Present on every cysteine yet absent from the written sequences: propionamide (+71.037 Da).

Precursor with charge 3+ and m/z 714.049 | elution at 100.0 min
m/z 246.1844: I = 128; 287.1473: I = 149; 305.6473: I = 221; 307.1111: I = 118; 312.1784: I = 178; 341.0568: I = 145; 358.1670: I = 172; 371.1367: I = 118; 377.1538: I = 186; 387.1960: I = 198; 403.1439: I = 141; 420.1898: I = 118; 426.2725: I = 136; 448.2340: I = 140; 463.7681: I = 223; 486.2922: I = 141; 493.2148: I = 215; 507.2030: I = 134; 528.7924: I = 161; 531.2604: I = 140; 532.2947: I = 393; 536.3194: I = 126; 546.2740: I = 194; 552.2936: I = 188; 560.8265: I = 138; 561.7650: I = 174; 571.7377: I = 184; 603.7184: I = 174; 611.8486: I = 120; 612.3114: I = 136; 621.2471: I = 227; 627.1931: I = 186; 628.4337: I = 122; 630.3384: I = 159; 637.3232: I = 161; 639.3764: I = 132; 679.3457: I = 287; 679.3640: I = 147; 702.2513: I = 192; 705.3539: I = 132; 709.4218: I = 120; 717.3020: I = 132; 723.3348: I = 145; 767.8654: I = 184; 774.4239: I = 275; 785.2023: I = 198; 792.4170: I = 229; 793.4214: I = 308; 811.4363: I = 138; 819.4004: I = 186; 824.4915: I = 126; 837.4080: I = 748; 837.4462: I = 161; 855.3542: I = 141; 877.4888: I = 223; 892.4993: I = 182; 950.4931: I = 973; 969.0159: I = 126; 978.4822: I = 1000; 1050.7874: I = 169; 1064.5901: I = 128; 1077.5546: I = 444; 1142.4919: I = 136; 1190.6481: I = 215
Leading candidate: IPPGAEASNILVGELEFLDR [0.90]
Elemental formula: C96H154N24O31
Intensity explained: 36%
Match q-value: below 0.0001
Protein: Sodium-driven chloride bicarbonate exchanger (SLC4A10, Q6U841)
Position in protein: 325-344
Measured neutral mass: 2139.125 Da
What each peak is: {"y4-H2O": 532.2947, "y5": 679.3457, "b8-H2O": 705.3539, "y6-H2O": 774.4239, "y6": 792.4170, "b9-H2O": 819.4004, "b9": 837.4080, "b10": 950.4931, "y8": 978.4822, "y9": 1077.5546, "y10": 1190.6481}

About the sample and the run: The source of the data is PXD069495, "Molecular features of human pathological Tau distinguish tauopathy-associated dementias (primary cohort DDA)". Derived from Homo sapiens. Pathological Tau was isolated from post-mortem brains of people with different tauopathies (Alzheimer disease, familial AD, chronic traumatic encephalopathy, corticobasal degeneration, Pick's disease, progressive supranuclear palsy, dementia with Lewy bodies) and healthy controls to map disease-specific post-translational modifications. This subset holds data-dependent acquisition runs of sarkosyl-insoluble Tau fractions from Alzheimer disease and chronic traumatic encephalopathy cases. Sample details: material: cerebral cortex; clinical group: Alzheimer disease; extract: sarkosyl-insoluble fraction. Digestion enzyme: trypsin. Recorded on timsTOF Pro.